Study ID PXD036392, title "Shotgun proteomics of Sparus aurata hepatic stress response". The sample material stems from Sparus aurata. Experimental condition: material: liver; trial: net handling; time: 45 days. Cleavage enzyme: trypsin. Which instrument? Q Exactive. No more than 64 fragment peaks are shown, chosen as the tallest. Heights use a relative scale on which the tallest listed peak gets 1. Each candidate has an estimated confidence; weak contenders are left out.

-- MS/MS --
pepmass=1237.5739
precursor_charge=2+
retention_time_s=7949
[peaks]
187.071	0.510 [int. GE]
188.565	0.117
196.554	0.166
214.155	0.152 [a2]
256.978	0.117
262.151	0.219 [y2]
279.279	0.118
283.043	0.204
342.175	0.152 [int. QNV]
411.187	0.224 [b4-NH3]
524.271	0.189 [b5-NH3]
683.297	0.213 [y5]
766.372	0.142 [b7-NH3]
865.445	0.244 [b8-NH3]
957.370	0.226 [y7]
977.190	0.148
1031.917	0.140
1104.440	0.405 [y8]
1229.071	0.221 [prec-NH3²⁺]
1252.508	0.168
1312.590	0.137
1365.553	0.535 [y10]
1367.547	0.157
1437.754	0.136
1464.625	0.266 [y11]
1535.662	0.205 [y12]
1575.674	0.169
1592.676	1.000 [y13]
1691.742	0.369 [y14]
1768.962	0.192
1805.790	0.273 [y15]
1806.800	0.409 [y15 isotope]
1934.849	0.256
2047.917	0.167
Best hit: QLGEIQNVGAVNFFC[Carbamidomethyl]NYEESR (prob. 99%)
Chemical formula: C107H160N30O36S; Calculated mass: 2473.1332 Da; Mass error: +0.0 ppm; Share of listed intensity explained: 71%; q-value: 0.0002; Residues the ladder does not order: Q1-Q6, N12-F13, C15-N16, Y17-E19, S20-R21